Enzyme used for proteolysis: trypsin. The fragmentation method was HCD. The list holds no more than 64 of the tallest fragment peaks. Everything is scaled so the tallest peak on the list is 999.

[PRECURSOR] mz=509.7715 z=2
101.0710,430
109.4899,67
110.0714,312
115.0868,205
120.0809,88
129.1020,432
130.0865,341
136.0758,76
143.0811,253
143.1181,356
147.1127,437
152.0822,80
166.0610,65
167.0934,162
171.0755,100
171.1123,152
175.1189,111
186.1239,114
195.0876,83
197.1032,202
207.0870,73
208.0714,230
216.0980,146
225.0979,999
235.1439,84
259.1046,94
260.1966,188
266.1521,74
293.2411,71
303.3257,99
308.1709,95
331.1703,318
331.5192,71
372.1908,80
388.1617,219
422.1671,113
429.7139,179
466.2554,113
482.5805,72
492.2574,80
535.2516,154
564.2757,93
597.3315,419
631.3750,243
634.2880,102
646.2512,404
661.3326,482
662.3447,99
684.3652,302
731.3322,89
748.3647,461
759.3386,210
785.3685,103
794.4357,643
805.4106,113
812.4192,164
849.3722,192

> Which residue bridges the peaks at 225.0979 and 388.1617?
A residue mass of 163.0633, that of tyrosine (Y), matches the observed gap of 163.0638.

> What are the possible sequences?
{"SHYSGNIIK": "confident"}

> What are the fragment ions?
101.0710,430 [?]
109.4899,67 [?]
110.0714,312 [Imm-H]
115.0868,205 [?]
120.0809,88 [?]
129.1020,432 [y1-H2O]
130.0865,341 [y1-NH3]
136.0758,76 [Imm-Y]
143.0811,253 [?]
143.1181,356 [?]
147.1127,437 [y1]
152.0822,80 [?]
166.0610,65 [?]
167.0934,162 [?]
171.0755,100 [?]
171.1123,152 [?]
175.1189,111 [?]
186.1239,114 [?]
195.0876,83 [?]
197.1032,202 [a2]
207.0870,73 [b2-H2O]
208.0714,230 [?]
216.0980,146 [?]
225.0979,999 [b2]
235.1439,84 [?]
259.1046,94 [internal SGN]
260.1966,188 [y2]
266.1521,74 [?]
293.2411,71 [?]
303.3257,99 [?]
308.1709,95 [?]
331.1703,318 [?]
331.5192,71 [?]
372.1908,80 [?]
388.1617,219 [b3]
422.1671,113 [internal YSGN]
429.7139,179 [?]
466.2554,113 [y8++]
482.5805,72 [?]
492.2574,80 [?]
535.2516,154 [?]
564.2757,93 [?]
597.3315,419 [?]
631.3750,243 [y6]
634.2880,102 [?]
646.2512,404 [b6]
661.3326,482 [?]
662.3447,99 [?]
684.3652,302 [?]
731.3322,89 [?]
748.3647,461 [?]
759.3386,210 [b7]
785.3685,103 [?]
794.4357,643 [y7]
805.4106,113 [?]
812.4192,164 [?]
849.3722,192 [?]

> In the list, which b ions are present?
b2, b3, b6 and b7.

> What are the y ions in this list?
y1, y2, y6, y7 and y8.

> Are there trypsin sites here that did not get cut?
No missed cleavages.

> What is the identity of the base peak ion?
It is b2 at m/z 225.0979: the first 2 residues (SH), charge 1+.